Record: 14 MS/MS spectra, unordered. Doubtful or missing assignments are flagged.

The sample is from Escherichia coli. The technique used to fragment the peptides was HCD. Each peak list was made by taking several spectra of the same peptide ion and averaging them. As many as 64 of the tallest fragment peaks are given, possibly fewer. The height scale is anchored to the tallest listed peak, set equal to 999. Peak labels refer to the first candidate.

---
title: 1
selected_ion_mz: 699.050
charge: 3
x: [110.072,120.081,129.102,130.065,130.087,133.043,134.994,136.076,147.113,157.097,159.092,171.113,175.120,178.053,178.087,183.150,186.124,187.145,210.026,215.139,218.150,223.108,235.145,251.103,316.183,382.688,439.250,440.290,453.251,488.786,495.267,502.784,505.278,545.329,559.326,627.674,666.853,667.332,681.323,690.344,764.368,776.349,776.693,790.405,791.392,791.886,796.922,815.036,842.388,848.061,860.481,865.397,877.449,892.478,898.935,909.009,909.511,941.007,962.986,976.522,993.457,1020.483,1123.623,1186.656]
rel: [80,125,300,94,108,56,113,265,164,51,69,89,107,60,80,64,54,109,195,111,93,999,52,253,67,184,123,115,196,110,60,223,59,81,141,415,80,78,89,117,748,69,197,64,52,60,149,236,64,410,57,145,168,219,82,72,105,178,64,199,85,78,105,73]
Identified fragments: 175.120 (y1) | 764.368 (y7) | 382.688 (y7++) | 877.449 (y8) | 976.522 (y9) | 1186.656 (y11) | 892.478 (y17++) | 941.007 (y18++) | 627.674 (y18+++) | 215.139 (b2) | 860.481 (y17-CH4SO++) | 909.009 (y18-CH4SO++) | 495.267 (b10-NH3++) | 187.145 (a2) | 136.076 (immonium Y) | 909.511 (y18-CH4SO++ isotope)
Putative peptide: LTPPAGKPM(+15.99)PIVIPSYNGAR
Est. probability: 0.90
Mods: oxidation on M9
Monoisotopic mass: 2094.1296 Da
Explained intensity: 32%
Taxon: Escherichia coli

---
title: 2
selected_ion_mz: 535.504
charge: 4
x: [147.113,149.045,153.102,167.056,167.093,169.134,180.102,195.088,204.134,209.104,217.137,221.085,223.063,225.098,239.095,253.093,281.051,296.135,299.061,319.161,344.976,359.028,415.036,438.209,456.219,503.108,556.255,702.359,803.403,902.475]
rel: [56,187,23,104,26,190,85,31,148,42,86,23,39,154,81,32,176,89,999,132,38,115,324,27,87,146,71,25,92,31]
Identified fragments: 147.113 (y1) | 204.134 (y2) | 319.161 (y3) | 456.219 (y4) | 702.359 (y6) | 803.403 (y7) | 902.475 (y8) | 556.255 (b5) | 438.209 (y4-H2O)
Putative peptide: LM(+15.99)SHAPMGMAGHVTFVHN(+0.98)GK
Est. probability: 0.75
Next best: LMSHAPM(+15.99)GMAGHVTFVHN(+0.98)GK - 0.05; LMSHAPMGM(+15.99)AGHVTFVHN(+0.98)GK - 0.05
Taxon: Escherichia coli

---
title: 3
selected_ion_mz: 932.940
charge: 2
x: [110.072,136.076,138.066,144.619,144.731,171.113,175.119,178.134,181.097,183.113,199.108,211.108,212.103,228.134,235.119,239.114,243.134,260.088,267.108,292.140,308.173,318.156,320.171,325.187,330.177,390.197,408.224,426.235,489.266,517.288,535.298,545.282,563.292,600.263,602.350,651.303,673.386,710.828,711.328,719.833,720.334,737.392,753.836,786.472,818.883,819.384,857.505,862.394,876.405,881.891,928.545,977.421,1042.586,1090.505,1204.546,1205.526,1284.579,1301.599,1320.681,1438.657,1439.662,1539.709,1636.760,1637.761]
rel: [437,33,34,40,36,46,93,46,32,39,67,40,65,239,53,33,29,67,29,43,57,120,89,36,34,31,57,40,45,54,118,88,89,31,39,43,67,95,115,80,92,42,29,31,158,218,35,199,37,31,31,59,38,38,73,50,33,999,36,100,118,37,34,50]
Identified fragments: 175.119 (y1) | 600.263 (y4) | 862.394 (y6) | 977.421 (y7) | 1090.505 (y8) | 1205.526 (y9) | 1439.662 (y11) | 720.334 (y11++) | 1637.761 (y13) | 819.384 (y13++) | 876.405 (y14++) | 228.134 (b2) | 325.187 (b3) | 426.235 (b4) | 563.292 (b5) | 1284.579 (y10-H2O) | 711.328 (y11-H2O++) | 211.108 (b2-NH3) | 408.224 (b4-H2O) | 545.282 (b5-H2O) | 535.298 (a5) | 171.113 (PT-CO internal) | 181.097 (PT-H2O internal) | 199.108 (PT internal) | 212.103 (NP internal) | 235.119 (HP internal) | 239.114 (TH internal) | 110.072 (immonium H) | 136.076 (immonium Y)
Putative peptide: LNPTHPN(+0.98)IDYVMYMR
Est. probability: 0.95
Mods: deamidation on N7
Monoisotopic mass: 1863.8648 Da
Explained intensity: 48%
Taxon: Escherichia coli

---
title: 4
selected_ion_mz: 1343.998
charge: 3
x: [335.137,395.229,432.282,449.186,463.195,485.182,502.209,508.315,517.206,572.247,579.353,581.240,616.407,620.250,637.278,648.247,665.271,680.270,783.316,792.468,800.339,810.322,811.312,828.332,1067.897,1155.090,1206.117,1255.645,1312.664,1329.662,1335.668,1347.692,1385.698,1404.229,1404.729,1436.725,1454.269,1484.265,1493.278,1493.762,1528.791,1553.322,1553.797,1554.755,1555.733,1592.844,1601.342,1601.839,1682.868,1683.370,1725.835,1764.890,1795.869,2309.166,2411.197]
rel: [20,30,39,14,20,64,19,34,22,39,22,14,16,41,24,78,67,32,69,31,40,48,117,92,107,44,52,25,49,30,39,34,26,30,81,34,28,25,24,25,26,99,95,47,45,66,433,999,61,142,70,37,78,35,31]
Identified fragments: 432.282 (y4) | 616.407 (y6) | 2309.166 (y21) | 1155.090 (y21++) | 1312.664 (y24++) | 1404.729 (y26++) | 1454.269 (y27++) | 1553.322 (y29++) | 1601.839 (y30++) | 1683.370 (y31++) | 1764.890 (y32++) | 502.209 (b6) | 665.271 (b7) | 828.332 (b8) | 1335.668 (b13) | 1592.844 (y30-H2O++) | 485.182 (b6-NH3) | 648.247 (b7-NH3) | 810.322 (b8-H2O) | 811.312 (b8-NH3) | 637.278 (a7) | 800.339 (a8) | 335.137 (GNY internal) | 395.229 (PPTV internal) | 508.315 (PPTVL internal) | 579.353 (PPTVLA internal)
Putative peptide: MAGAGNYYPPTVLAN(+0.98)VTPEMTAFREEMFGPVAAITIAK
Est. probability: 0.90
Mods: deamidation on N15
Monoisotopic mass: 4028.9726 Da
Explained intensity: 60%
Taxon: Escherichia coli

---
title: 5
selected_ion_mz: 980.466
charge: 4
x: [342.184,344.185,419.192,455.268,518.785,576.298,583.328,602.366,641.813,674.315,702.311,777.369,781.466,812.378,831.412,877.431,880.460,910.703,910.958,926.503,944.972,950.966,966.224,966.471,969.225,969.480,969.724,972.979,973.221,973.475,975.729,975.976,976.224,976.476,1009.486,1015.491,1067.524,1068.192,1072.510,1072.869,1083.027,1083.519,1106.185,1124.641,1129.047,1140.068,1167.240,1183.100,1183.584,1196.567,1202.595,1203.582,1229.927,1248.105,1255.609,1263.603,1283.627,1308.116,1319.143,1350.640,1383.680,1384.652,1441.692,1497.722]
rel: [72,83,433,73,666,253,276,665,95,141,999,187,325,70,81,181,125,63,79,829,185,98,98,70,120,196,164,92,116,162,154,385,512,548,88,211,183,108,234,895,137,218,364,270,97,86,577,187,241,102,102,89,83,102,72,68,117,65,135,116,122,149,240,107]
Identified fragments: 602.366 (y6) | 880.460 (y8) | 518.785 (y9++) | 576.298 (y10++) | 831.412 (y14++) | 1083.519 (y18++) | 1140.068 (y19++) | 1183.584 (y20++) | 1248.105 (y21++) | 1283.627 (y22++) | 1319.143 (y23++) | 1383.680 (y24++) | 419.192 (b3) | 702.311 (b6) | 641.813 (b11++) | 777.369 (b14++) | 877.431 (b16++) | 950.966 (b17++) | 1015.491 (b18++) | 1384.652 (b24++) | 1229.927 (b32+++) | 1263.603 (y11-NH3) | 1350.640 (y12-NH3) | 1497.722 (y13-NH3) | 812.378 (b15-NH3++) | 674.315 (a6) | 975.976 (precursor-H2O++++) | 976.224 (precursor-NH3++++) | 976.476 (precursor-NH3++++ isotope)
Putative peptide: MMRPGEPPTREAAESLFEN(+0.98)LFFSEDRYDLSAVGR
Est. probability: 0.99
Mods: deamidation on N19
Monoisotopic mass: 3917.8353 Da
Explained intensity: 51%
Taxon: Escherichia coli

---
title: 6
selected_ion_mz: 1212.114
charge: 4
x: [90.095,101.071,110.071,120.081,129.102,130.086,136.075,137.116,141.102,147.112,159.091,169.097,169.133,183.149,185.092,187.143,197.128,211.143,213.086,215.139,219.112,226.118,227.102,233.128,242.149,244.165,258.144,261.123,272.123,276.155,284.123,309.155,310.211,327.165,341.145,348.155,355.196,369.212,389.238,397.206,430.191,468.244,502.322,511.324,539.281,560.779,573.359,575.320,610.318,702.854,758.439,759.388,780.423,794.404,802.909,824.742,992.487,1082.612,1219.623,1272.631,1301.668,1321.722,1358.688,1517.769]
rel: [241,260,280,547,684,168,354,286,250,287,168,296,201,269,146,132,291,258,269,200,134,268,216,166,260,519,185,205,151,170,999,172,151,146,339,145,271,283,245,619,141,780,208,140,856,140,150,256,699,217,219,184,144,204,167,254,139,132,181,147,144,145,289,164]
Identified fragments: 147.112 (y1) | 276.155 (y2) | 389.238 (y3) | 502.322 (y4) | 573.359 (y5) | 758.439 (y7) | 1301.668 (y12) | 1358.688 (y13) | 242.149 (b2) | 992.487 (b8) | 560.779 (b9++) | 1219.623 (b10) | 610.318 (b10++) | 702.854 (b12++) | 1517.769 (b13) | 759.388 (b13++) | 802.909 (b14++) | 1272.631 (b23++) | 129.102 (y1-H2O) | 130.086 (y1-NH3) | 258.144 (y2-H2O) | 794.404 (b14-NH3++) | 272.123 (AEA internal) | 309.155 (PQT-H2O internal) | 327.165 (PQT internal) | 348.155 (FAE internal) | 101.071 (immonium Q) | 110.071 (immonium H) | 120.081 (immonium F)
Putative peptide: LQEHFTVHQVANLSPQTVEQN(+0.98)AAIFAEAEGLLGSNENVNAALLEK
Est. probability: 0.90
Mods: deamidation on N21
Monoisotopic mass: 4844.4257 Da
Explained intensity: 40%
Taxon: Escherichia coli

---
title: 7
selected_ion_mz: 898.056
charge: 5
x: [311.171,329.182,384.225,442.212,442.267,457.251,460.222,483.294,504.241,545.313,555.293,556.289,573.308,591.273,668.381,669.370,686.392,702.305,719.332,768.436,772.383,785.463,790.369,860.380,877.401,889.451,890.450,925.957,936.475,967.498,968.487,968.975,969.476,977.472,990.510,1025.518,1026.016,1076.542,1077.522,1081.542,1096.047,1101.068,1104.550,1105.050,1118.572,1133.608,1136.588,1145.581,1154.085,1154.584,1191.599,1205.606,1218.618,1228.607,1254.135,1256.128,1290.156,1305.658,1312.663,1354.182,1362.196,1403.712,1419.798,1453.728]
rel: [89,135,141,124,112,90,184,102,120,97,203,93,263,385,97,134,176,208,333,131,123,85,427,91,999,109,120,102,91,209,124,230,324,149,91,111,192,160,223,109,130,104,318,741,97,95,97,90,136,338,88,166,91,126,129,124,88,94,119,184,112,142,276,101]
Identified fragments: 504.241 (y5) | 591.273 (y6) | 719.332 (y7) | 790.369 (y8) | 877.401 (y9) | 1077.522 (y11) | 460.222 (b4) | 573.308 (b5) | 686.392 (b6) | 785.463 (b7) | 702.305 (y7-NH3) | 860.380 (y9-NH3) | 969.476 (y19-H2O++) | 442.212 (b4-H2O) | 555.293 (b5-H2O) | 668.381 (b6-H2O) | 669.370 (b6-NH3) | 768.436 (b7-NH3) | 545.313 (a5) | 311.171 (LNT-H2O internal) | 329.182 (LNT internal) | 442.267 (LNTL internal) | 556.289 (b5-H2O isotope)
Putative peptide: MLNTLIVGASGYAGAELVTYVNRHPHMN(+0.98)ITALTVSAQSNDAGK
Est. probability: 0.35
Next best: MLNTLIVGASGYAGAELVTYVN(+0.98)RHPHMNITALTVSAQSNDAGK - 0.25

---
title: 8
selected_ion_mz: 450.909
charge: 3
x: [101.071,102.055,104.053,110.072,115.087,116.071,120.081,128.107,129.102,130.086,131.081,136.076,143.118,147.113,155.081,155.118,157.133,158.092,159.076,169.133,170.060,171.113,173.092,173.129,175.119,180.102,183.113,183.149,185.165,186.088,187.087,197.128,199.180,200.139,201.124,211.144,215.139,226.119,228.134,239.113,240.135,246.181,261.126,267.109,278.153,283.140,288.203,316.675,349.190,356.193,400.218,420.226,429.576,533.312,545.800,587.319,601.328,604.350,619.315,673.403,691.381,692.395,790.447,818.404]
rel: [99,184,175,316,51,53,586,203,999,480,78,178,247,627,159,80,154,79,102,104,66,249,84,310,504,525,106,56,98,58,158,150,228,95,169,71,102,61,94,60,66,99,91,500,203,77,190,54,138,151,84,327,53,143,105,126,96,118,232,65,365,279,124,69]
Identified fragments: 147.113 (y1) | 278.153 (y2) | 349.190 (y3) | 420.226 (y4) | 533.312 (y5) | 604.350 (y6) | 691.381 (y7) | 790.447 (y8) | 545.800 (y11++) | 619.315 (y12++) | 261.126 (b2) | 818.404 (b8) | 129.102 (y1-H2O) | 130.086 (y1-NH3) | 587.319 (y6-NH3) | 197.128 (b2-CH4SO) | 429.576 (precursor-CH4SO+++) | 400.218 (GDKV internal) | 104.053 (immonium M) | 692.395 (y7 isotope)
Putative peptide: LM(+15.99)GDKVSAIAAMK
Est. probability: 0.99
Mods: oxidation on M2
Monoisotopic mass: 1349.7047 Da
Explained intensity: 41%
Taxon: Escherichia coli

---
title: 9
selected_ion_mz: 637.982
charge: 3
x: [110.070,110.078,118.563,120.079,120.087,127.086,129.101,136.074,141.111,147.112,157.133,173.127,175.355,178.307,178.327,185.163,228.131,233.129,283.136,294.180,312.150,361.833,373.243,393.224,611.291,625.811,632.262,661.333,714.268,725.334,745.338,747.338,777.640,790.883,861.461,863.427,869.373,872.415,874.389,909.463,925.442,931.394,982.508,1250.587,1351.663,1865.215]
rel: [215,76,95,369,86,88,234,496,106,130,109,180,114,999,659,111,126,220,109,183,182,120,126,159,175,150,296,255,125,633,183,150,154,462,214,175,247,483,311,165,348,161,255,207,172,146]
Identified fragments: 393.224 (y3) | 611.291 (y5) | 725.334 (y6) | 925.442 (y8) | 632.262 (b5) | 745.338 (b6) | 874.389 (b7) | 661.333 (y6-CH4SO) | 861.461 (y8-CH4SO) | 233.129 (a2) | 120.079 (immonium F)
Putative peptide: M(+15.99)LNQELELSLNM(+15.99)AFAR
Est. probability: 0.90
Mods: oxidation on M1 and oxidation on M12
Monoisotopic mass: 1910.9230 Da
Explained intensity: 29%
Taxon: Escherichia coli

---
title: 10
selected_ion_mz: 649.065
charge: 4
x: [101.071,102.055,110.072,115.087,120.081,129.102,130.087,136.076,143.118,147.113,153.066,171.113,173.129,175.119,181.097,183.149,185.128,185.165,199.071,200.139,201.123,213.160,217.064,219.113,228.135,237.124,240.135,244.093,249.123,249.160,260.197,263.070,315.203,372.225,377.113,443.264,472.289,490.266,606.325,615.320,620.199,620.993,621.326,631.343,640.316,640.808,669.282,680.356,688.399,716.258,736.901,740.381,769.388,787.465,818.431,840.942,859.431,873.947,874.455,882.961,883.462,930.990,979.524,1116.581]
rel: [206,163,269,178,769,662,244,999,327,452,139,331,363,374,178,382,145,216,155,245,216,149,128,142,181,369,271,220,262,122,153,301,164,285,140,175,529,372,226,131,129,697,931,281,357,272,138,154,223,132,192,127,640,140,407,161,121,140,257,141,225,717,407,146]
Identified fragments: 147.113 (y1) | 315.203 (y3) | 372.225 (y4) | 443.264 (y5) | 606.325 (y6) | 769.388 (y7) | 979.524 (y9) | 490.266 (y9++) | 1116.581 (y10) | 680.356 (y12++) | 736.901 (y13++) | 818.431 (y14++) | 930.990 (y16++) | 620.993 (y16+++) | 263.070 (b2) | 377.113 (b3) | 620.199 (b6) | 129.102 (y1-H2O) | 130.087 (y1-NH3) | 200.139 (y2-H2O) | 201.123 (y2-NH3) | 873.947 (y15-NH3++) | 199.071 (b2-CH4SO) | 669.282 (b7-CH4SO) | 716.258 (b7-NH3) | 143.118 (GL-CO internal) | 171.113 (GL internal) | 244.093 (GEG internal) | 101.071 (immonium Q) | 102.055 (immonium E) | 110.072 (immonium H) | 136.076 (immonium Y) | 621.326 (y16+++ isotope) | 874.455 (y15-NH3++ isotope)
Putative peptide: M(+15.99)DNGEGLPQYIKDHPIYYAGPAK
Est. probability: 0.99
Mods: oxidation on M1
Monoisotopic mass: 2592.2319 Da
Explained intensity: 61%
Taxon: Escherichia coli

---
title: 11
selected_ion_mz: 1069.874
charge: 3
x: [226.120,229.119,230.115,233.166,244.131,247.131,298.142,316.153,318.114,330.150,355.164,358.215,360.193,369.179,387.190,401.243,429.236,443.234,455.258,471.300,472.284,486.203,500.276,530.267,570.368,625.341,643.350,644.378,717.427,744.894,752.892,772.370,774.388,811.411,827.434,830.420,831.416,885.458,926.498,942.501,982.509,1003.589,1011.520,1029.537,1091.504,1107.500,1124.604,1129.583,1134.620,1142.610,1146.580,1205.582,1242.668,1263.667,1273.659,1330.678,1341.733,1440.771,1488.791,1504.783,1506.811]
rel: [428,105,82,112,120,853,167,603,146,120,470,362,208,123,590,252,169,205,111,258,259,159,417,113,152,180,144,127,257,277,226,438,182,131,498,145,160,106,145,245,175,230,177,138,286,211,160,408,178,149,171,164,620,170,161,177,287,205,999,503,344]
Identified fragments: 247.131 (y2) | 717.427 (y6) | 1003.589 (y9) | 1134.620 (y10) | 1263.667 (y11) | 1488.791 (y13) | 744.894 (y13++) | 316.153 (b3) | 429.236 (b4) | 500.276 (b5) | 942.501 (b9) | 1029.537 (b10) | 1142.610 (b11) | 1273.659 (b12) | 1330.678 (b13) | 229.119 (y2-H2O) | 298.142 (b3-H2O) | 811.411 (b8-H2O) | 1011.520 (b10-H2O) | 1124.604 (b11-H2O) | 401.243 (a4) | 472.284 (a5) | 330.150 (PTM internal) | 355.164 (PQE internal) | 358.215 (PLF internal) | 387.190 (SDIA internal) | 443.234 (PTML internal) | 471.300 (PLFI internal) | 486.203 (PQEM internal) | 530.267 (PTMLS internal) | 570.368 (PLFIV internal) | 643.350 (PTMLSL internal)
Putative peptide: LSDIAPTMLSLMGM(+15.99)EIPQEMTGKPLFIVE
Est. probability: 0.85
Next best: LSDIAPTMLSLM(+15.99)GMEIPQEMTGKPLFIVE - 0.10
Mods: oxidation on M14
Monoisotopic mass: 3206.5987 Da
Explained intensity: 56%
Taxon: Escherichia coli

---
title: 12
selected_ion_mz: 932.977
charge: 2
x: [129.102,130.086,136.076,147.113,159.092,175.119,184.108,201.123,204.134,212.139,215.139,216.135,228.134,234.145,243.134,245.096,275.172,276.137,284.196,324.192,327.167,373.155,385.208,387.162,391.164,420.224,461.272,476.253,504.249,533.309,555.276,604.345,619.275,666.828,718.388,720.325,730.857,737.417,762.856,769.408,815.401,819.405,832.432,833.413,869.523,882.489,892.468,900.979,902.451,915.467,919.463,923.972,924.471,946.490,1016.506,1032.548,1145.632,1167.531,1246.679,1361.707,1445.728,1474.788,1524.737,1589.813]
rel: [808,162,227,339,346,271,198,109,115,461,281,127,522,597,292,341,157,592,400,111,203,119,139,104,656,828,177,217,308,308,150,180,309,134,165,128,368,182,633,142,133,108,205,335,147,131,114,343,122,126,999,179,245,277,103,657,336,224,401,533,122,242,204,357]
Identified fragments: 147.113 (y1) | 234.145 (y2) | 420.224 (y3) | 533.309 (y4) | 604.345 (y5) | 718.388 (y6) | 832.432 (y7) | 919.463 (y8) | 1032.548 (y9) | 1145.632 (y10) | 1246.679 (y11) | 1361.707 (y12) | 1474.788 (y13) | 1589.813 (y14) | 276.137 (b2) | 391.164 (b3) | 504.249 (b4) | 619.275 (b5) | 720.325 (b6) | 833.413 (b7) | 946.490 (b8) | 666.828 (b12++) | 1445.728 (b13) | 129.102 (y1-H2O) | 130.086 (y1-NH3) | 216.135 (y2-H2O) | 212.139 (b2-CH4SO) | 327.167 (b3-CH4SO) | 373.155 (b3-H2O) | 555.276 (b5-CH4SO) | 769.408 (b7-CH4SO) | 815.401 (b7-H2O) | 882.489 (b8-CH4SO) | 1016.506 (b9-NH3) | 476.253 (a4) | 900.979 (precursor-CH4SO++) | 923.972 (precursor-H2O++) | 924.471 (precursor-NH3++) | 201.123 (IS internal) | 215.139 (TL internal) | 387.162 (SNNA internal) | 159.092 (immonium W)
Putative peptide: M(+15.99)KDIDTLISNNALWSK
Est. probability: 0.99
Mods: oxidation on M1
Monoisotopic mass: 1863.9400 Da
Explained intensity: 72%
Taxon: Escherichia coli

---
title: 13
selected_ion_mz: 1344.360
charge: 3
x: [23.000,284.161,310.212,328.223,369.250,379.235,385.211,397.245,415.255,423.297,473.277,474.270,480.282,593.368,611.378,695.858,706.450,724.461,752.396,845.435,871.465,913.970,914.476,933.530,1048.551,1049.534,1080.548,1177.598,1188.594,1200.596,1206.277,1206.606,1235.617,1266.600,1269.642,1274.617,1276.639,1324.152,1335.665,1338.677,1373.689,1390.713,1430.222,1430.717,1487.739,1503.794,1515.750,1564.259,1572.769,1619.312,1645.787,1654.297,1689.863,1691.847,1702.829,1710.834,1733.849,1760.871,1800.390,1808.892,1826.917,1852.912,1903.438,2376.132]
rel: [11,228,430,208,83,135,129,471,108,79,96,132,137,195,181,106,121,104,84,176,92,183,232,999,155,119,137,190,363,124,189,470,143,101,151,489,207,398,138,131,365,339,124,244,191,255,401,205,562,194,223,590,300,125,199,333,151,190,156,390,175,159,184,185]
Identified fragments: 474.270 (y4) | 933.530 (y8) | 1048.551 (y9) | 1177.598 (y10) | 1276.639 (y11) | 1390.713 (y12) | 695.858 (y12++) | 1503.794 (y13) | 752.396 (y13++) | 1689.863 (y14) | 845.435 (y14++) | 1826.917 (y15) | 913.970 (y15++) | 1080.548 (y18++) | 2376.132 (y20) | 1188.594 (y20++) | 1274.617 (y22++) | 1324.152 (y23++) | 1373.689 (y24++) | 1430.222 (y25++) | 1515.750 (y27++) | 1572.769 (y28++) | 1654.297 (y29++) | 1710.834 (y30++) | 1808.892 (y32++) | 328.223 (b3) | 415.255 (b4) | 611.378 (b6) | 724.461 (b7) | 1564.259 (y28-NH3++) | 1645.787 (y29-NH3++) | 1800.390 (y32-NH3++) | 310.212 (b3-H2O) | 397.245 (b4-H2O) | 593.368 (b6-H2O) | 706.450 (b7-H2O) | 1338.677 (precursor-NH3+++) | 284.161 (SPV internal) | 369.250 (LVVG internal) | 385.211 (TSPV internal) | 473.277 (PVLY internal) | 914.476 (y15++ isotope) | 1430.717 (y25++ isotope)
Putative peptide: LLTSPVLYNGNLVVGDSEGYLHWINVEDGRFVAQQK
Est. probability: 0.99
Mods: none
Monoisotopic mass: 4030.0589 Da
Explained intensity: 77%
Taxon: Escherichia coli

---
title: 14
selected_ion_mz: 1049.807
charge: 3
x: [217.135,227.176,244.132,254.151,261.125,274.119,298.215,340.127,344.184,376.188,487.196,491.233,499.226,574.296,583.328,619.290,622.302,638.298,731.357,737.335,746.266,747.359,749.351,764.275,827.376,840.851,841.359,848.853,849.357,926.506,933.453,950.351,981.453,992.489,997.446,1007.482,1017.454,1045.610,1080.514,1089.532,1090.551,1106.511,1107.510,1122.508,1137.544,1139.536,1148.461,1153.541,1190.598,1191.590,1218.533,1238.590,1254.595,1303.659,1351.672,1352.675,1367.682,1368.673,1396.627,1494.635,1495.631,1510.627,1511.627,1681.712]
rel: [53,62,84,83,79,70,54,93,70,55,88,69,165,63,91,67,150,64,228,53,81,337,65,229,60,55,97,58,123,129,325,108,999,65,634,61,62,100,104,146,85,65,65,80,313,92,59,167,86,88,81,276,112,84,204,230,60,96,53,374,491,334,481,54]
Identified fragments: 622.302 (y6) | 737.335 (y7) | 981.453 (y9) | 491.233 (y9++) | 1080.514 (y10) | 1137.544 (y11) | 1238.590 (y12) | 1351.672 (y13) | 1511.627 (b13) | 827.376 (b7-H2O) | 254.151 (GVP internal) | 1352.675 (y13 isotope)
Putative peptide: LPM(+15.99)N(+0.98)FQPYDSDADWVITGVPFDMATSGR
Est. probability: 0.85
Mods: oxidation on M3 and deamidation on N4
Monoisotopic mass: 3146.4001 Da
Explained intensity: 31%
Taxon: Escherichia coli